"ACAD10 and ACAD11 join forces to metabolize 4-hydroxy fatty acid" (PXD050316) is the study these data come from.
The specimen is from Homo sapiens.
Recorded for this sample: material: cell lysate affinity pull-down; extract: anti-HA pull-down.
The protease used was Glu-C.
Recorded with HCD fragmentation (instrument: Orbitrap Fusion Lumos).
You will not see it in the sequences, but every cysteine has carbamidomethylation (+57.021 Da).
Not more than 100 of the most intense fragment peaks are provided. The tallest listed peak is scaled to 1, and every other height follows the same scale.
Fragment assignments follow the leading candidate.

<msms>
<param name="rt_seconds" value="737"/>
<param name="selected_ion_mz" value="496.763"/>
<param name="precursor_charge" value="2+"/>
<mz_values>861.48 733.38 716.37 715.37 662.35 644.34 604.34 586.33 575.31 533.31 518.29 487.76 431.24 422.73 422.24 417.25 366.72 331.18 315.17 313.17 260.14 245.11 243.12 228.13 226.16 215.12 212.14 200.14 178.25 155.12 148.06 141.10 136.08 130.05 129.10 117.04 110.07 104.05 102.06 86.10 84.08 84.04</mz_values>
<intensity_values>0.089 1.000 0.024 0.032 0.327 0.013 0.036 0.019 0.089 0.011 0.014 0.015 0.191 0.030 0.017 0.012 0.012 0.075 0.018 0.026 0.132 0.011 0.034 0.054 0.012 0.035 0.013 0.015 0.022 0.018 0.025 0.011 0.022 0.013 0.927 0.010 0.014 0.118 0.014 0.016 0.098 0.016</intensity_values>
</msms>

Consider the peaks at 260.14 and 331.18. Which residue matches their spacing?
The distance between the peaks is 71.04, which fits the residue mass of alanine (A), 71.04.

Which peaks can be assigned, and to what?
84.04,E-H2O immonium
84.08,K-NH3 immonium
86.10,L/I immonium
102.06,E immonium
104.05,M immonium
130.05,y_1-H2O
148.06,y_1
200.14,int. KA
243.12,b_2-NH3
260.14,b_2
313.17,b_3-H2O
331.18,b_3
417.25,y_3
422.24,y_8-H2O++
422.73,y_8-NH3++
431.24,y_8++
487.76,precursor-H2O++
518.29,y_4
575.31,y_5
644.34,y_6-H2O
662.35,y_6
715.37,y_7-H2O
733.38,y_7
861.48,y_8

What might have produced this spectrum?
- MKASGTLRE | 99%